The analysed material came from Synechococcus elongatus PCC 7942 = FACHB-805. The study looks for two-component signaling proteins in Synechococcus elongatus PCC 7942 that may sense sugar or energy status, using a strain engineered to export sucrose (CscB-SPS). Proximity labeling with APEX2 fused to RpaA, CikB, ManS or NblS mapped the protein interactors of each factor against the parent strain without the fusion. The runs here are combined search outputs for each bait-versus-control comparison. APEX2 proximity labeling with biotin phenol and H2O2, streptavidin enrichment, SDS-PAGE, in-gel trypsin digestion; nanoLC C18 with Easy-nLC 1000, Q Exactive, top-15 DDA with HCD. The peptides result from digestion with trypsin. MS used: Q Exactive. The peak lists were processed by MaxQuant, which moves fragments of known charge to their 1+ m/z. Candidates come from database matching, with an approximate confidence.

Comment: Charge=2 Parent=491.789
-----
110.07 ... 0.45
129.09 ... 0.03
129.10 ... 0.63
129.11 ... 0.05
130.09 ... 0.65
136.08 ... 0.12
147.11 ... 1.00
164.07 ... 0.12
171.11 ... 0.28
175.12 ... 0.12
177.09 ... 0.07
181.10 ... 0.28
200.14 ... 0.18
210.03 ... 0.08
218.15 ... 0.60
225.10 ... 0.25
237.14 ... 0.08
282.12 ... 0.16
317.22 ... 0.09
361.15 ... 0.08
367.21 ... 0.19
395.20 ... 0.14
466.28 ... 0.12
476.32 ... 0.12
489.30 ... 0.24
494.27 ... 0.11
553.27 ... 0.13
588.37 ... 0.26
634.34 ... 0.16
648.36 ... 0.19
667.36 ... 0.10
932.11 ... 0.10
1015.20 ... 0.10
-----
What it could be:
1. IGSHVATVAK (confidence 0.99)
Elemental formula: C43H75N13O13
Theoretical neutral mass: 981.5607 Da
Share of listed intensity explained: 74%
Cleavages seen: 6 of 9
Species: Synechococcus elongatus
Observed mass: 981.563 Da
Order taken from the database: I1-G2, S3-H4, A6-T7
Peak identities: imm(H) at 110.07, y1-H2O at 129.10, y1-NH3 at 130.09, y1 at 147.11, b2 at 171.11, y2-H2O at 200.14, y2 at 218.15, internal SH at 225.10, internal HV at 237.14, internal GSH at 282.12, y3 at 317.22, a4 at 367.21, b4 at 395.20, a5 at 466.28, y5 at 489.30, b5 at 494.27, y6 at 588.37